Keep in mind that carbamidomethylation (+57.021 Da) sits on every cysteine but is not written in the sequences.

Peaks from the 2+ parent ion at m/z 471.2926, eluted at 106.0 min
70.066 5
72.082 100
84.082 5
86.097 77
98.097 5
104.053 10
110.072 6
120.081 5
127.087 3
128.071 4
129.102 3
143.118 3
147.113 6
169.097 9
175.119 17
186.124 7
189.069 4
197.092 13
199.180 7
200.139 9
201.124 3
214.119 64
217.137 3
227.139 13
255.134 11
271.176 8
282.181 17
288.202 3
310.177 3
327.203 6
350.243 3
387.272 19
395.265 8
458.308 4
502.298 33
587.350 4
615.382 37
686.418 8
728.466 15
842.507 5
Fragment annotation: y1 +R 175.119 | y2 +I 288.202 | y3 +V 387.272 | y4 +D 502.298 | y5 +L 615.382 | y6 +I 728.466 | y7 +N 842.507 | b2 +VN 214.119 | b3 +I 327.203 | y2-NH3 271.176 | b2-NH3 197.092 | b3-NH3 310.177 | a2 186.124 | imm. V 72.082 | imm. L/I 86.097
First choice: VNILDVIR
Reliability: 99%
PTMs: none | Error: +0.1 ppm | Intensity explained: 72% | Observed mass: 940.571 Da | Order not fixed by the main ion series: none

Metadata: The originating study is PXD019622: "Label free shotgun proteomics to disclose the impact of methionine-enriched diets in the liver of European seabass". organism=Dicentrarchus labrax. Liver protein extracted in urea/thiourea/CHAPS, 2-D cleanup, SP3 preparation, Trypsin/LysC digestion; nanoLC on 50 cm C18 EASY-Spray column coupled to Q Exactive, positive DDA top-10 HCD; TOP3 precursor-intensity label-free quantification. Protease for the digest: trypsin. The mass spectrometer used for acquisition was Q Exactive.